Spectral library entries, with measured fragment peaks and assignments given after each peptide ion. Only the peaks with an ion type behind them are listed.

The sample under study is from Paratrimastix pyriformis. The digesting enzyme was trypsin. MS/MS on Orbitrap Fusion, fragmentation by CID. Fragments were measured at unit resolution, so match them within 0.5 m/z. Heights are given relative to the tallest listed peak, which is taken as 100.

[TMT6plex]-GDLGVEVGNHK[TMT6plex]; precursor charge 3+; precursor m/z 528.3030
257.33 [16] <y2++>,
314.24 [7] <y3++>,
336.29 [2] <b5++>,
342.78 [13] <y4++>,
376.29 [29] <y1>,
377.42 [2] <y1 isotope>,
392.28 [37] <y5++>,
400.83 [4] <b6++>,
402.26 [8] <b2>,
450.30 [2] <b7++>,
456.82 [4] <y6++>,
513.33 [19] <y2>,
514.50 [2] <y2 isotope>,
515.34 [2] <b3>,
522.60 [100] <p-H2O+++>,
572.32 [15] <b4>,
591.36 [10] <y9++>,
604.48 [14] <b10++>,
627.41 [7] <y3>,
671.34 [16] <b5>,
672.31 [3] <b5 isotope>,
684.42 [19] <y4>,
685.58 [2] <y4 isotope>,
783.58 [4] <y5>,
800.48 [43] <b6>,
801.61 [5] <b6 isotope>,
899.56 [9] <b7>,
900.60 [2] <b7 isotope>,
956.67 [7] <b8>
Confidence in the match: 99%

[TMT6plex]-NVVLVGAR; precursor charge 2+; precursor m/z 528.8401
175.18 [12] <y1>,
344.31 [10] <b1>,
443.28 [20] <b2>,
520.03 [100] <p-H2O++>,
542.36 [23] <b3>,
614.48 [18] <y6>,
655.45 [38] <b4>,
754.53 [28] <b5>,
882.57 [17] <b7>
Confidence in the match: 99%

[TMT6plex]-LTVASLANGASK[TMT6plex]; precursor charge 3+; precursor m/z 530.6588
315.27 [5] <a1>,
343.28 [12] <b1>,
353.28 [15] <y5++>,
376.33 [55] <y1>,
377.17 [3] <y1 isotope>,
388.87 [4] <y6++>,
398.90 [28] <b6-H2O++>,
407.86 [28] <b6++>,
443.33 [70] <b7++>,
463.25 [100] <y2>,
464.25 [8] <y2 isotope>,
500.35 [13] <b8++>,
564.34 [74] <b10++>,
591.38 [26] <y4>,
607.91 [49] <b11++>,
614.41 [13] <b4>,
683.49 [10] <b5-H2O>,
684.69 [3] <b5-H2O isotope>,
688.34 [9] <y5-NH3>,
701.51 [18] <b5>,
705.39 [15] <y5>,
885.56 [14] <b7>
Confidence in the match: 99%